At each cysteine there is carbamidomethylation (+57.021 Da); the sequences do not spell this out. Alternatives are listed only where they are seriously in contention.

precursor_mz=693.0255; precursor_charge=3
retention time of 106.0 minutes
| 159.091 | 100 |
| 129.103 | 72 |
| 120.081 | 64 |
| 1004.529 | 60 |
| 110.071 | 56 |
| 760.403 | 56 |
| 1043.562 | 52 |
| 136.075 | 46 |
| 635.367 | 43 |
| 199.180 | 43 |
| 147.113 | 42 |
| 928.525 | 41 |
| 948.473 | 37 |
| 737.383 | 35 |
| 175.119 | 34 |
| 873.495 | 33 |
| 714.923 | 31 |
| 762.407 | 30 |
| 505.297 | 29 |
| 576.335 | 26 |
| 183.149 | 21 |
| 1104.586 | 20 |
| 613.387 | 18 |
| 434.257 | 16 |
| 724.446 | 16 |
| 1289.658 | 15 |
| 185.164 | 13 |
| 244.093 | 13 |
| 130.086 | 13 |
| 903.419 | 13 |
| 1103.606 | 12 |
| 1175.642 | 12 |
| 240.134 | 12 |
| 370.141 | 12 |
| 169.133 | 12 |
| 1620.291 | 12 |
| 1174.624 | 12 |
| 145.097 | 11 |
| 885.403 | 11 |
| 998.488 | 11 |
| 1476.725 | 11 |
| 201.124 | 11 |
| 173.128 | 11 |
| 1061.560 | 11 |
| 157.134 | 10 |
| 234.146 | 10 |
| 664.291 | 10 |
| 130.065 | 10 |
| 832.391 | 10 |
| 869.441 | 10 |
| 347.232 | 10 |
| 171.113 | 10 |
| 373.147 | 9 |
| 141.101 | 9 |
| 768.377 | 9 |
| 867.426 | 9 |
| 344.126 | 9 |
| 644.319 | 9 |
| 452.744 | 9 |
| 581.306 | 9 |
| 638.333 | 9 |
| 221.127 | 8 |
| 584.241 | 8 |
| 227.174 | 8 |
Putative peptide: FTGTQEPAALLDAWAASLSK
Probability correct: 0.99
PTMs: none; Error: +0.9 ppm; Matched intensity: 42%; Backbone bonds with an ion: 12 of 19; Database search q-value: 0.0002; Organism: Apis mellifera; Neutral mass: 2076.055 Da; Residues the ladder does not order: F1-E6, P7-A8, D12-A13
Peak labels: 120.081: imm(F); 129.103: y1-18; 130.086: y1-17; 147.113: y1; 159.091: imm(W); 221.127: a2; 234.146: y2; 240.134: internal PAA; 347.232: y3; 373.147: internal DAW; 434.257: y4; 505.297: y5; 576.335: y6; 664.291: b6; 762.407: y7; 832.391: b8; 885.403: b9-18; 903.419: b9; 948.473: y9; 998.488: b10-18; 1043.562: y10-18; 1061.560: y10; 1174.624: y11

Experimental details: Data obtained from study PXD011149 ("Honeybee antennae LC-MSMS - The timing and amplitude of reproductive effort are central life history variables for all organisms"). The sample analysed here came from Apis mellifera. Digestion protease: trypsin. Mass spectrometer used: Q Exactive.